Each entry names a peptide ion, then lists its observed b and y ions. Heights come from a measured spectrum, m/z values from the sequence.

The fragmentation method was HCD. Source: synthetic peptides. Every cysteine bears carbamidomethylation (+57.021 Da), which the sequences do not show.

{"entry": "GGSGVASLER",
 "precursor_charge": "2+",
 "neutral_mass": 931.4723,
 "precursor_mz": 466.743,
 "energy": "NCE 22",
 "mz": [115.0502, 175.1190, 202.0822, 259.1037, 288.1610, 304.1616, 337.6952, 358.1721, 366.2060, 409.7220, 417.2456, 429.2092, 438.2327, 504.2776, 516.2413, 575.3148, 629.3253, 674.3832, 731.4046, 758.3679, 818.4366],
 "intensity": [13, 27, 58, 75, 1, 43, 22, 224, 15, 124, 64, 73, 12, 304, 13, 1000, 6, 117, 138, 5, 19],
 "assignment": ["b2", "y1", "b3", "b4", "y5(2+)", "y2", "y6(2+)", "b5", "y7(2+)", "y8(2+)", "y3", "b6", "y9(2+)", "y4", "b7", "y5", "b8", "y6", "y7", "b9", "y8"]}

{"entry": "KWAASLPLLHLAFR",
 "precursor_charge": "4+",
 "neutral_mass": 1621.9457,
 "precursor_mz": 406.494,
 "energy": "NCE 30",
 "mz": [158.0944, 175.1190, 322.1874, 322.8676, 378.7294, 386.2187, 393.2245, 435.2714, 457.2558, 483.7978, 506.3085, 544.2878, 643.3674, 657.3719, 756.4515, 869.5356],
 "intensity": [14, 179, 769, 397, 344, 76, 470, 329, 130, 1000, 686, 621, 807, 85, 749, 218],
 "assignment": ["b2(2+)", "y1", "y2", "y8(3+)", "y6(2+)", "b3", "y3", "y7(2+)", "b4", "y8(2+)", "y4", "b5", "y5", "b6", "y6", "y7"]}

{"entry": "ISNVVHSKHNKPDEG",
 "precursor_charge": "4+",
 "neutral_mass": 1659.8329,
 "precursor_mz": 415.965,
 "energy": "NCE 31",
 "mz": [383.5196, 398.6828, 415.5668, 417.1616, 449.5652, 487.5795, 506.2463, 516.5902, 545.2566, 574.7758, 624.3100, 659.2995, 673.8442, 730.8657, 796.3584, 1011.4854],
 "intensity": [75, 277, 537, 458, 62, 96, 148, 439, 103, 762, 1000, 115, 596, 72, 165, 168],
 "assignment": ["y10(3+)", "y7(2+)", "b11(3+)", "y4", "y12(3+)", "y13(3+)", "y9(2+)", "y14(3+)", "y5", "y10(2+)", "y11(2+)", "y6", "y12(2+)", "y13(2+)", "y7", "y9"]}

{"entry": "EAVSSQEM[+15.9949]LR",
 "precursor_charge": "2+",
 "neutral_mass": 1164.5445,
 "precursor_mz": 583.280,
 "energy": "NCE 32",
 "mz": [175.1190, 201.0870, 288.2030, 300.1554, 346.6734, 387.1874, 390.1895, 433.7055, 435.2384, 483.2397, 564.2810, 692.3396, 779.3716, 866.4036, 965.4720, 1036.5092],
 "intensity": [153, 690, 84, 83, 41, 22, 50, 47, 104, 31, 301, 257, 454, 1000, 176, 13],
 "assignment": ["y1", "b2", "y2", "b3", "y5(2+)", "b4", "y6(2+)", "y7(2+)", "y3", "y8(2+)", "y4", "y5", "y6", "y7", "y8", "y9"]}

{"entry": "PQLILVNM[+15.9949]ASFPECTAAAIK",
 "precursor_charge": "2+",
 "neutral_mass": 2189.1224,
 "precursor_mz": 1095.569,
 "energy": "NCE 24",
 "mz": [147.1128, 226.1186, 260.1969, 331.2340, 339.2027, 402.2711, 452.2867, 473.3082, 565.3708, 664.4392, 734.3865, 778.4822, 925.5176, 960.4819, 996.5547, 1083.5867, 1107.5503, 1194.5823, 1230.6552, 1265.6195, 1412.6549, 1526.6978, 1625.7662, 1738.8502],
 "intensity": [87, 369, 143, 135, 722, 124, 768, 86, 602, 629, 57, 84, 114, 1000, 152, 118, 283, 314, 296, 270, 113, 632, 299, 141],
 "assignment": ["y1", "b2", "y2", "y3", "b3", "y4", "b4", "y5", "b5", "b6", "y7", "b7", "b8", "y9", "b9", "b10", "y10", "y11", "b11", "y12", "y13", "y14", "y15", "y16"]}

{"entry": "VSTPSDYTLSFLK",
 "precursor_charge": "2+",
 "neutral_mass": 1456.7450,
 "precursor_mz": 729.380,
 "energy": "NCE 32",
 "mz": [147.1128, 187.1077, 260.1969, 407.2653, 494.2973, 585.8057, 607.3813, 636.3295, 708.4291, 871.4924, 986.5193, 1073.5514, 1170.6041, 1271.6519, 1358.6838],
 "intensity": [204, 133, 143, 131, 261, 1000, 174, 210, 280, 267, 315, 551, 946, 82, 83],
 "assignment": ["y1", "b2", "y2", "y3", "y4", "y10(2+)", "y5", "y11(2+)", "y6", "y7", "y8", "y9", "y10", "y11", "y12"]}